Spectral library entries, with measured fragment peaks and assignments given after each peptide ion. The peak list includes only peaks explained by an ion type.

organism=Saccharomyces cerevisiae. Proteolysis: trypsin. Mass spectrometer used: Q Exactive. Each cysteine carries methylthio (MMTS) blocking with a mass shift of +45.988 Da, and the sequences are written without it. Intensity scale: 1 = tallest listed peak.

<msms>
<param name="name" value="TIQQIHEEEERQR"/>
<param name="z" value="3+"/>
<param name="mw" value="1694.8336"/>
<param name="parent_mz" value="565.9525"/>
<mz>175.118 187.144 215.138 257.124 303.178 556.757 613.295 677.330 732.352 732.841 741.360</mz>
<I>0.05 1.00 0.08 0.04 0.05 0.07 0.07 0.05 0.14 0.25 0.38</I>
<annotation>"y1" "a2" "b2" "int. QQ" "y2" "y8(2+)" "y9(2+)" "y10(2+)" "y11-H2O(2+)" "y11-NH3(2+)" "y11(2+)"</annotation>
</msms>
Estimated probability: 99%

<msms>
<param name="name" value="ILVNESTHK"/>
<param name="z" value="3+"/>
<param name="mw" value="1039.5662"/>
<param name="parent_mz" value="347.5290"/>
<mz>74.060 84.045 84.081 86.097 87.056 102.055 110.071 129.102 130.086 147.112 199.182 227.174 266.160 284.171 358.171 407.706 472.250 583.279 601.293 698.307 715.333 814.405</mz>
<I>0.02 0.07 0.23 1.00 0.02 0.09 0.09 0.22 0.07 0.26 0.09 0.02 0.04 0.06 0.01 0.01 0.04 0.02 0.02 0.02 0.17 0.04</I>
<annotation>"y1(2+)" "Imm-E-H2O" "Imm-K-NH3" "Imm-L/I" "Imm-N" "Imm-E" "Imm-H" "y1-H2O" "y1-NH3" "y1" "a2" "b2" "y2-H2O" "y2" "y6(2+)" "y7(2+)" "y4" "y5-H2O" "y5" "y6-NH3" "y6" "y7"</annotation>
</msms>
Estimated probability: 99%

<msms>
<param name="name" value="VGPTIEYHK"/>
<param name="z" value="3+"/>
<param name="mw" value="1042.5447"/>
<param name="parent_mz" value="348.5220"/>
<mz>74.060 84.045 84.081 86.097 102.055 110.071 129.102 130.086 136.075 147.112 157.097 226.153 254.149 266.160 284.169 689.355</mz>
<I>0.08 0.15 0.49 1.00 0.09 0.23 0.45 0.23 0.21 0.42 0.04 0.08 0.08 0.04 0.04 0.02</I>
<annotation>"y1(2+)" "Imm-E-H2O" "Imm-K-NH3" "Imm-L/I" "Imm-E" "Imm-H" "a2" "y1-NH3" "Imm-Y" "y1" "b2" "a3" "b3" "y2-H2O" "y2" "y5"</annotation>
</msms>
Estimated probability: 85%

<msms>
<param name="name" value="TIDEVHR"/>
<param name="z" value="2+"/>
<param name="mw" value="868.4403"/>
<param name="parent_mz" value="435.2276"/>
<mz>72.081 74.060 84.045 86.097 110.071 158.092 175.118 187.143 201.122 215.139 229.117 295.149 312.176 330.164 384.702 411.245 481.204 523.260 540.284 638.288 655.312</mz>
<I>0.08 0.12 0.04 0.21 0.08 0.02 0.18 1.00 0.05 0.09 0.02 0.02 0.05 0.03 0.03 0.09 0.01 0.02 0.10 0.04 0.57</I>
<annotation>"Imm-V" "a1" "Imm-E-H2O" "Imm-L/I" "Imm-H" "y1-NH3" "y1" "a2" "int. ID-CO" "b2" "int. ID" "y2-NH3" "y2" "b3" "y6(2+)" "y3" "int. DEVH" "y4-NH3" "y4" "y5-NH3" "y5"</annotation>
</msms>
Estimated probability: 99%